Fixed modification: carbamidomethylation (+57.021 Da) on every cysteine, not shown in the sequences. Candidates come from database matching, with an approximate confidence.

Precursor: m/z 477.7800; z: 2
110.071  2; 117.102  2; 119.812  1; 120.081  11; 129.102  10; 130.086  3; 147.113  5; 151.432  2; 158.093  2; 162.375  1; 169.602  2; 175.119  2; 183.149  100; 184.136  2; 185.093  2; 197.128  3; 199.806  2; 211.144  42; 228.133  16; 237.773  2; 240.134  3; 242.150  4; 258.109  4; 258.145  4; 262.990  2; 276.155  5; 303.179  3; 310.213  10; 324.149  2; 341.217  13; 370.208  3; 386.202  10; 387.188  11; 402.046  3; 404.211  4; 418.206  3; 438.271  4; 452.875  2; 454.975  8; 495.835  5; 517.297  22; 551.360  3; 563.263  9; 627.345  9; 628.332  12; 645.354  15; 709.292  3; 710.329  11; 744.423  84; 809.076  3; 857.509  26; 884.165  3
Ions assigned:
129.10,y1-H2O
130.09,y1-NH3
147.11,y1
183.15,a2
211.14,b2
228.13,int(VQ)
242.15,int(QL)
258.11,int(QE)
258.15,y2-H2O
276.16,y2
310.21,b3
341.22,int(IVQ)
370.21,int(QLQ)
386.20,y3-H2O
387.19,y3-NH3
404.21,y3
438.27,b4
517.30,y4
551.36,b5
627.35,y5-H2O
628.33,y5-NH3
645.35,y5
744.42,y6
857.51,y7
Peptide: PIVQLQEK 0.90
Modifications: none | Chemical formula: C43H75N11O13 | Calculated mass: 953.5546 Da | Precursor error: -9.6 ppm | Cleavages seen: 7 of 7 | Order not shown by the fragments: none

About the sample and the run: Sampled organism(s): Homo sapiens. Frag. method: HCD.